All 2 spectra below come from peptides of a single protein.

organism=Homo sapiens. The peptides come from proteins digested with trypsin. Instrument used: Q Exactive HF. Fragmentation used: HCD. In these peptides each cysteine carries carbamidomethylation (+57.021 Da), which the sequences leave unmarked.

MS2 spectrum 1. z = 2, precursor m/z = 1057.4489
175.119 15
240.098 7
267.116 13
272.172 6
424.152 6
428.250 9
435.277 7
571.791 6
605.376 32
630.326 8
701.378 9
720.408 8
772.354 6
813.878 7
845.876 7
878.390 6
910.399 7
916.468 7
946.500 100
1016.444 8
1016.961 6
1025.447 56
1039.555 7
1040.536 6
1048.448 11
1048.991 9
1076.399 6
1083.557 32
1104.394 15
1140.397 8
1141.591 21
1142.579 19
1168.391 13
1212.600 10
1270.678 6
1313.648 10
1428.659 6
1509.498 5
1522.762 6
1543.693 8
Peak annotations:
| m/z | ion |
|---|---|
| 946.500 | y8 |
| 1025.447 | precursor-CH4SO 2+ |
| 1083.557 | y9 |
| 605.376 | y5 |
| 175.119 | y1 |
| 1104.394 | b9-CH4SO |
| 1168.391 | b9 |
| 267.116 | a2 |
| 1048.448 | precursor-H2O 2+ |
| 1313.648 | y11 |
| 1212.600 | y10 |
| 1140.397 | a9 |
| 1543.693 | y13 |
| 720.408 | y6 |
| 910.399 | y15 2+ |
| 813.878 | y14-CH4SO 2+ |
| 845.876 | y14 2+ |
| 435.277 | y3 |
| 1428.659 | y12 |
| 772.354 | y13 2+ |
| 424.152 | b3 |
| 878.390 | y15-CH4SO 2+ |
| 1509.498 | b12 |
Best match: MYEM[Oxidation]DDTEHPEDGIFIR - secure

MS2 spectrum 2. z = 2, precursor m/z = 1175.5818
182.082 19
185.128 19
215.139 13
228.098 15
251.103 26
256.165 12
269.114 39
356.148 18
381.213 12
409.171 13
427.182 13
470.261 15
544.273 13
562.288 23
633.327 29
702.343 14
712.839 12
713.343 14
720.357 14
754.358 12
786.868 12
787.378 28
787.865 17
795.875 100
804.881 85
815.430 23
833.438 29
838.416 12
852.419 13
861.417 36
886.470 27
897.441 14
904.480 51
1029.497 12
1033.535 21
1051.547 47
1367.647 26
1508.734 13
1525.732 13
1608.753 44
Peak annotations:
| m/z | ion |
|---|---|
| 904.480 | b9 |
| 1051.547 | b10 |
| 1608.753 | b16-H2O |
| 269.114 | y2 |
| 833.438 | b8 |
| 633.327 | b6 |
| 886.470 | b9-H2O |
| 251.103 | y2-H2O |
| 1367.647 | b13 |
| 562.288 | b5 |
| 815.430 | b8-H2O |
| 1033.535 | b10-H2O |
| 185.128 | internal IA |
| 182.082 | y1 |
| 356.148 | y3 |
| 470.261 | internal PTSIA |
| 720.357 | b7 |
| 702.343 | b7-H2O |
| 544.273 | b5-H2O |
| 215.139 | internal TL |
| 1525.732 | b15 |
| 409.171 | y4-H2O |
| 427.182 | y4 |
| 256.165 | internal AIA |
Best match: YPTSIASLAFSNDGTTLAIASSY - secure

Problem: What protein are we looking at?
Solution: Mitotic checkpoint protein BUB3 (BUB3, O43684).

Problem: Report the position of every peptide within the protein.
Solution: YPTSIASLAFSNDGTTLAIASSY (275-297), MYEMDDTEHPEDGIFIR (298-314).

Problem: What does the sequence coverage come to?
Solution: 12% coverage, from 40 of 328 residues.